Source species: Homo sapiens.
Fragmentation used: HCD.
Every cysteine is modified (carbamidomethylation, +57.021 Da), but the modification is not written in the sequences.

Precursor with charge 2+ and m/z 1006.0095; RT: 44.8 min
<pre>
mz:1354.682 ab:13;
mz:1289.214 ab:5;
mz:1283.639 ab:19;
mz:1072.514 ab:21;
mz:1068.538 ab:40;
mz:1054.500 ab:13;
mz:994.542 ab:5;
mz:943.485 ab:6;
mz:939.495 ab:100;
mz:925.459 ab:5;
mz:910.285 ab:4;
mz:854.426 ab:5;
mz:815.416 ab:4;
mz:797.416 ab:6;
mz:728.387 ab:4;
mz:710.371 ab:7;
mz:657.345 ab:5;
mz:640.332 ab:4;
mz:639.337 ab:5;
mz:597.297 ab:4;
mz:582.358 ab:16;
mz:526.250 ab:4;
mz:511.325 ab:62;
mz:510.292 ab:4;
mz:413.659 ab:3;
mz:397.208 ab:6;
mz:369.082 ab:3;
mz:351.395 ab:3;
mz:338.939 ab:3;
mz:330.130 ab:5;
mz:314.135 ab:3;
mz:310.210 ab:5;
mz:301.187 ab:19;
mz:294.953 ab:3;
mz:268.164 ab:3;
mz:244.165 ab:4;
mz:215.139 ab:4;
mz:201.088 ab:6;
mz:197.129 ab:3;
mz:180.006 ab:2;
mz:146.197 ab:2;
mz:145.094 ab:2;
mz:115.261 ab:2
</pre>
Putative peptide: LTLAEEASQEPEMAPLGPK
ID confidence: confident, 99%
Not ruled out: nothing close
Chemical formula: C87H143N21O31S; Error: +3.2 ppm; Matched intensity: 84%; Protein: Amyloid beta precursor protein binding family B member 1 (APBB1, O00213); Protein's organism: Homo sapiens; Neutral mass: 2010.004 Da; Order not fixed by the main ion series: L1-T2, L3-E6, P11-M13, P15-L16, P18-K19
Assignments: 197.13 b2-H2O | 201.09 int. AE | 215.14 b2 | 244.17 y2 | 268.16 int. PLG | 301.19 y3 | 310.21 b3-H2O | 330.13 int. AEE | 510.29 b5-H2O | 511.33 y5 | 582.36 y6 | 639.34 b6-H2O | 657.35 b6 | 710.37 b7-H2O | 728.39 b7 | 815.42 b8 | 925.46 b9-H2O | 939.50 y9 | 943.49 b9 | 1054.50 b10-H2O | 1068.54 y10 | 1072.51 b10 | 1283.64 y12 | 1354.68 y13